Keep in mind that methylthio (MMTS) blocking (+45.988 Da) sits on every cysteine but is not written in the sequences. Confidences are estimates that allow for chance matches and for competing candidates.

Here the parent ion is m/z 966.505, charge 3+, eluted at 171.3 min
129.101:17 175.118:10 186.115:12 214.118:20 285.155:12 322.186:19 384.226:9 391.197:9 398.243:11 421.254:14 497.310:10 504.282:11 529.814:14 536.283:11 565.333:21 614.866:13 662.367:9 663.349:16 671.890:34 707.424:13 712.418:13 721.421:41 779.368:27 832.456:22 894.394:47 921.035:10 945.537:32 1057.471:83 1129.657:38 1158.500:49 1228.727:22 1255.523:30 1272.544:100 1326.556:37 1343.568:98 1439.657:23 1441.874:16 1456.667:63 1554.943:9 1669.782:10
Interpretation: FDKLGTGLLLAVNVLANTYDNEDVFR
Confidence in the match: 0.99
Molecular formula: C131H205N33O41 | Bonds covered: 19 of 25 | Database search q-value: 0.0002 | From protein: GLOBIN domain-containing protein (HPBE_LOCUS14590, A0A183G0G6) | Location: 82-107 | Organism: Heligmosomoides polygyrus | Precursor neutral mass: 2896.493 Da
Labelled peaks: 175.118 y(1), 214.118 int VN, 285.155 int AVN, 322.186 y(2), 384.226 int AVNV, 391.197 b(3), 421.254 y(3), 504.282 b(4), 529.814 b(10) 2+, 536.283 y(4), 565.333 b(11) 2+, 614.866 b(12) 2+, 671.890 b(13) 2+, 712.418 b(14)-H2O 2+, 721.421 b(14) 2+, 779.368 y(6), 832.456 b(8), 894.394 y(7), 921.035 b(18) 2+, 945.537 b(9), 1129.657 b(11), 1158.500 y(9), 1228.727 b(12), 1255.523 y(10)-NH3, 1272.544 y(10), 1326.556 y(11)-NH3, 1343.568 y(11), 1456.667 y(12), 1669.782 y(14)

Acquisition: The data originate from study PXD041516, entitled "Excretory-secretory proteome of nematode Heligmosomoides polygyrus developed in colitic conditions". The sample was taken from Heligmosomoides polygyrus bakeri. The sample: material: excretory-secretory products; time: L4 stage (6 days post infection). The peptides come from proteins digested with trypsin. Mass spectrometer: LTQ Orbitrap Elite.